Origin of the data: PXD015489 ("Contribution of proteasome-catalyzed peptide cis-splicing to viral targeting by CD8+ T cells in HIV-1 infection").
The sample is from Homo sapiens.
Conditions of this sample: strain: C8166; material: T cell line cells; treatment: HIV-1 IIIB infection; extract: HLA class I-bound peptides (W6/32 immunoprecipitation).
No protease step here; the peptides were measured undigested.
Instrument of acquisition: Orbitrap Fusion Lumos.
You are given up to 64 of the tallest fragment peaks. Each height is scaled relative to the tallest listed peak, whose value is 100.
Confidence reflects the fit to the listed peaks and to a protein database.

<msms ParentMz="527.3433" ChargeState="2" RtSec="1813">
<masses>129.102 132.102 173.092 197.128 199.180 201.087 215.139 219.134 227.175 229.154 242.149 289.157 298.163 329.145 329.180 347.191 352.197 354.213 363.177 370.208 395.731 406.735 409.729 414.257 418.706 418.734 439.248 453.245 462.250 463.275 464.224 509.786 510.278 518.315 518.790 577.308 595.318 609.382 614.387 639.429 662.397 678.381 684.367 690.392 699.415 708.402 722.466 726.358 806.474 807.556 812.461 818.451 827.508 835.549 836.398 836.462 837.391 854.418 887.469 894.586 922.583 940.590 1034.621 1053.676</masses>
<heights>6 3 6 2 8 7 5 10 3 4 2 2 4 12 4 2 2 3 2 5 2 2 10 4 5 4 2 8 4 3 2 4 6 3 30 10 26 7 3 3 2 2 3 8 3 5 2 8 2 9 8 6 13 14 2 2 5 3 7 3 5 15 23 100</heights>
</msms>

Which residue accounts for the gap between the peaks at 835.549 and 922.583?
The gap is 87.034, which matches serine (S), residue mass 87.032.

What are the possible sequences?
IIKRQPVSL [0.99]

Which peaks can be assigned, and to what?
132.102: y1, 199.180: a2, 219.134: y2, 227.175: b2, 414.257: y7^2, 639.429: b5, 699.415: y6, 807.556: a7, 827.508: y7, 835.549: b7, 894.586: a8, 922.583: b8, 940.590: y8, 1053.676: precursor
Apparently also in the isolation window: AEQMPQHTL (2+, m/z 527.75): 201.087: b2, 329.145: b3, 370.208: y3, 595.318: y5, 726.358: y6, 854.418: y7